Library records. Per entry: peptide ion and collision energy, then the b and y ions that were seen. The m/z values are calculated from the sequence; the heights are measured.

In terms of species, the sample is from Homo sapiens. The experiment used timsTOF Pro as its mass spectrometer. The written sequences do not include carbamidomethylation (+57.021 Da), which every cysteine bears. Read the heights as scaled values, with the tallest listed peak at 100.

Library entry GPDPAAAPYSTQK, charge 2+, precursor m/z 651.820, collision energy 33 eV
270.108	100	b3
275.171	76	y2
723.367	69	y6
794.404	51	y7
865.441	96	y8
1033.531	10	y10

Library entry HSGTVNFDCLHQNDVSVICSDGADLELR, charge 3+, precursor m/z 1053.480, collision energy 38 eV
530.330	23	y4
645.357	10	y5
698.807	40	b12 2+
716.394	34	y6
717.848	39	y13 2+
743.347	34	b7
813.342	27	b14 2+
862.876	37	b15 2+
888.442	100	y8
906.392	53	b16 2+
955.926	27	b17 2+
975.474	21	y9
1092.484	16	b19 2+
1135.505	15	y10
1248.589	26	y11
1268.548	21	b11
1467.672	9	y26 2+

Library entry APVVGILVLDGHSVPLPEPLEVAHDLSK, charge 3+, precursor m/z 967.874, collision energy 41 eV
268.166	58	b3
367.234	26	b4
424.255	33	b5
449.735	48	y8 2+
537.340	31	b6
554.803	45	y10 2+
599.315	27	y5
629.861	31	b13 2+
650.424	48	b7
667.851	100	y12 2+
670.352	36	y6
679.396	31	b14 2+
724.393	36	y13 2+
727.922	36	b15 2+
749.492	32	b8
769.420	12	y7
772.920	63	y14 2+
784.464	37	b16 2+
862.576	34	b9
897.512	25	b18 2+
934.499	36	y17 2+
977.603	19	b10
1011.547	27	y9
1020.523	24	y19 2+
1034.625	36	b11
1077.066	37	y20 2+
1108.600	47	y10
1126.600	44	y21 2+
1171.683	9	b12
1183.142	24	y22 2+
1268.194	34	y24 2+
1317.729	30	y25 2+
1334.695	23	y12
1334.739	34	b26 2+
1357.784	25	b14
1367.263	21	y26 2+

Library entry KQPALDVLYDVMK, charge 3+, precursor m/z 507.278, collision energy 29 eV
257.161	72	b2
377.222	42	y3
425.251	30	b4
492.249	61	y4
538.335	57	b5
653.362	30	b6
655.312	73	y5
752.430	38	b7
768.396	100	y6
865.514	59	b8
867.464	36	y7
982.491	69	y8

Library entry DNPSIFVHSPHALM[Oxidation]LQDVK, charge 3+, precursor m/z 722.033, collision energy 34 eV
414.162	62	b4
467.257	6	y8 2+
696.359	75	y12 2+
708.357	57	b13 2+
745.893	47	y13 2+
819.427	59	y14 2+
862.470	90	y7
875.969	42	y15 2+
910.442	18	b8
919.485	40	y16 2+
933.507	64	y8
959.959	100	b17 2+
968.011	50	y17 2+
997.474	57	b9
1009.494	47	b18 2+
1070.566	45	y9
1167.619	45	y10
1254.651	31	y11

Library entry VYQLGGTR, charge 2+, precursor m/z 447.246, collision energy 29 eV
390.210	65	y4
503.294	77	y5
504.282	29	b4
631.352	100	y6
794.416	26	y7

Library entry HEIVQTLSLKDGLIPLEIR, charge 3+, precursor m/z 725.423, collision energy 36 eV
267.109	44	b2
288.203	51	y2
380.193	50	b3
417.246	31	y3
427.279	12	y7 2+
454.745	46	b8 2+
479.261	44	b4
577.351	62	y10 2+
607.320	34	b5
627.382	92	y5
632.848	46	b11 2+
677.409	38	y12 2+
708.367	50	b6
717.901	39	b13 2+
740.466	38	y6
774.443	55	b14 2+
784.475	41	y14 2+
821.452	26	b7
853.551	5	y7
908.484	47	b8
910.572	100	y8
944.033	56	b17 2+
954.580	40	y17 2+
1019.101	68	y18 2+
1021.568	31	b9
1025.599	44	y9
1149.663	4	b10
1153.694	31	y10
1353.810	39	y12
1434.795	24	b13

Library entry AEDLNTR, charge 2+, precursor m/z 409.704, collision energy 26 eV
390.210	28	y3
429.198	25	b4
503.294	60	y4
618.321	100	y5
747.363	29	y6

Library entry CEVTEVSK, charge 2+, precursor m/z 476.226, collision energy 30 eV
234.145	39	y2
290.081	72	b2
333.213	86	y3
389.149	33	b3
462.256	28	y4
563.304	39	y5
619.239	34	b5
662.372	100	y6
791.415	25	y7

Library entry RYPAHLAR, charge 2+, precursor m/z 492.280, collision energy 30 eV
488.262	94	b4
496.299	100	y4
567.336	16	y5
625.320	28	b5
664.389	85	y6
738.405	85	b6
827.452	48	y7

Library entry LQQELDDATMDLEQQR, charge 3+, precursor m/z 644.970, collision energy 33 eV
370.208	18	b3
431.236	36	y3
499.251	15	b4
560.279	44	y4
612.335	19	b5
673.363	28	y5
727.362	12	b6
788.390	100	y6
842.389	19	b7
913.426	14	b8
919.430	35	y7
1014.474	7	b9
1020.478	21	y8